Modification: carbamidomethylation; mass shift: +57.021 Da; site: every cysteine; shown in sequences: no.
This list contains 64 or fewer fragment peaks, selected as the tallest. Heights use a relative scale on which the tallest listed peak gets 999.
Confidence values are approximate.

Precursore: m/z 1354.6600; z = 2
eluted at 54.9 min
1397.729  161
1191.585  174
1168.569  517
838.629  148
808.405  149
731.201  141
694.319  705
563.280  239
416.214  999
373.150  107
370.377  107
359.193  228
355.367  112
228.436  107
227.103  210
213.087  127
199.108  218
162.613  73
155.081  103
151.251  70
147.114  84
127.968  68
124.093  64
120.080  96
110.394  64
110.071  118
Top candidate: TPELNLDQFHDKTPYTIMFGPDK picked at isotope +1 [very likely, 90%]
Theoretical neutral mass: 2706.3000 Da; From protein: Calnexin (CANX, P27824); Organism: Homo sapiens; Neutral mass: 2707.305 Da (M+1 peak)
Fragment assignments:
110.071	immonium H
120.080	immonium F
147.114	y1
155.081	int. GP
199.108	b2
213.087	int. PD
227.103	int. PE
359.193	y3
416.214	y4
563.280	y5
694.319	y6
1168.569	y10
1397.729	y12

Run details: Species of origin: Homo sapiens. Proteins were digested with trypsin. The peptide ions were fragmented by HCD.